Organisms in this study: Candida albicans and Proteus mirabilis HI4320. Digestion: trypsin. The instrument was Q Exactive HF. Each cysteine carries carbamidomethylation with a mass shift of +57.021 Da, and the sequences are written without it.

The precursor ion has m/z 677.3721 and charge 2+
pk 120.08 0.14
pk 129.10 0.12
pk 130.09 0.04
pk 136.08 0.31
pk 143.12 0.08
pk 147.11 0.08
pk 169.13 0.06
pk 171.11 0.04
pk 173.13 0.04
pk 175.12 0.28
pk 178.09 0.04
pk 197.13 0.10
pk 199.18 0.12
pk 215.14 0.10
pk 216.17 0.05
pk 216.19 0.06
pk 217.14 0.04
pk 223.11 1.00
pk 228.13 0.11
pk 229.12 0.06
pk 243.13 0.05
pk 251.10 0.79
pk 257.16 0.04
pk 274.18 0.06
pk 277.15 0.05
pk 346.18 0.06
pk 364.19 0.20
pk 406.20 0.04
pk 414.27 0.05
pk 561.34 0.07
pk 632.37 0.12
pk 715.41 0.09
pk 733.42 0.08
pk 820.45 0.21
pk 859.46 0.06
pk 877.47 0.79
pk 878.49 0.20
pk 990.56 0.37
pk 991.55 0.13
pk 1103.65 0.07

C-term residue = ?
Arginine, symbol R.

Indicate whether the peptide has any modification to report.
No reportable modification.

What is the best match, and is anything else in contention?
  SYLLGSTASSIVR (confidence 99%)

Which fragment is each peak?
{"175.12": "y1+", "274.18": "y2+", "561.34": "y5+", "632.37": "y6+", "733.42": "y7+", "820.45": "y8+", "877.47": "y9+", "990.56": "y10+", "1103.65": "y11+", "251.10": "b2+", "364.19": "b3+", "257.16": "y2-NH3+", "715.41": "y7-H2O+", "859.46": "y9-H2O+", "346.18": "b3-H2O+", "223.11": "a2+", "143.12": "int. LG-CO", "171.11": "int. LG", "277.15": "int. YL", "136.08": "immonium Y"}